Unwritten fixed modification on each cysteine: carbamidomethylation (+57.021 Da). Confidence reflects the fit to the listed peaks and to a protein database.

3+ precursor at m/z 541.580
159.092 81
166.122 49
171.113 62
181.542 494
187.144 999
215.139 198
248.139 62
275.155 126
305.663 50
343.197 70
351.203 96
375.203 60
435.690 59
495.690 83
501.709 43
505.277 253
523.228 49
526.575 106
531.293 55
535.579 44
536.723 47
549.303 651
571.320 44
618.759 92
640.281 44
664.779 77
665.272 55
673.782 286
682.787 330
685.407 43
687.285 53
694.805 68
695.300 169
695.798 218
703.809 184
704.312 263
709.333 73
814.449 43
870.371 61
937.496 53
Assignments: 159.092 = W immonium, 187.144 = a2, 215.139 = b2, 275.155 = y5^2+, 343.197 = b3, 351.203 = y3, 375.203 = internal-QFV, 531.293 = y5-H2O, 535.579 = prec-H2O^3+, 549.303 = y5, 571.320 = b5-H2O, 695.798 = y11-H2O^2+, 709.333 = y6
Suggested sequence: TIQFVDWCPTGFK with an aluminium ion in place of three protons (+23.958 Da); the site is not settled
Reliability: 40%
Neutral mass: 1621.718 Da

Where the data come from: Organism: Homo sapiens. The proteins were cleaved with trypsin. The peptides were measured on Orbitrap Eclipse.